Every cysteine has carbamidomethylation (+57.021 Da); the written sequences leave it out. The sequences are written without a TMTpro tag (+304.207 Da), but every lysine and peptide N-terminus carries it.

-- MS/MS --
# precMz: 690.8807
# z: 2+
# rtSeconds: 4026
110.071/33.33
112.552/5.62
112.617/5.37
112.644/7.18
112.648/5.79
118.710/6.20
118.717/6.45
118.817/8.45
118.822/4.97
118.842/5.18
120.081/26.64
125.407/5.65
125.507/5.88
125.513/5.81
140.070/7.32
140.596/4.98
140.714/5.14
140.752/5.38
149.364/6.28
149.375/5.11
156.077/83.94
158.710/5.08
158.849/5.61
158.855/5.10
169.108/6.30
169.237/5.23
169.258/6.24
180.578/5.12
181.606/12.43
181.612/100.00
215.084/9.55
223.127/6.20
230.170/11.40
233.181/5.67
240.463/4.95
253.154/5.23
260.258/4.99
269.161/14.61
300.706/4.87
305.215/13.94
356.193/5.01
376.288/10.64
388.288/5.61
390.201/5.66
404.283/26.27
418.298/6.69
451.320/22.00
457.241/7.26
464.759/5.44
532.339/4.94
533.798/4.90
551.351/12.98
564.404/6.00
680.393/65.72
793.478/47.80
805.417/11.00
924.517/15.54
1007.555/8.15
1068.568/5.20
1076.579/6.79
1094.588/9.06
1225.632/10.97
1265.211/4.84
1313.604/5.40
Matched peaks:
156.077 y1
680.393 b3
793.478 b4
110.071 immonium H
120.081 immonium F
404.283 b1
924.517 b5
269.161 y2
305.215 whole tag
551.351 b2
376.288 a1
1094.588 b7-H2O
1007.555 b6-H2O
457.241 y4
390.201 int FEL
356.193 y3
Shortlist:
  VFELMTSLH [99%]
PTMs: only the fixed ones; Calculated monoisotopic mass: 1379.7444 Da; Error: +1.8 ppm; Matched intensity: 48%; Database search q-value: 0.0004; Source protein: Proteasome activator complex subunit 1 (PSME1, Q06323)

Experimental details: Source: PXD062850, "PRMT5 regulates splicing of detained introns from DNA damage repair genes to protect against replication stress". The biological material was derived from Homo sapiens. The study asks why Merkel cell carcinoma cells are sensitive to PRMT5 inhibition. Cells were treated with a PRMT5 inhibitor for 4, 8 or 12 days and profiled by multiplexed TMT proteomics, alongside CRISPR screening and transcriptome analysis of detained intron splicing. Proteolytic enzyme: trypsin. Fragmentation by HCD; spectra measured on Orbitrap Eclipse.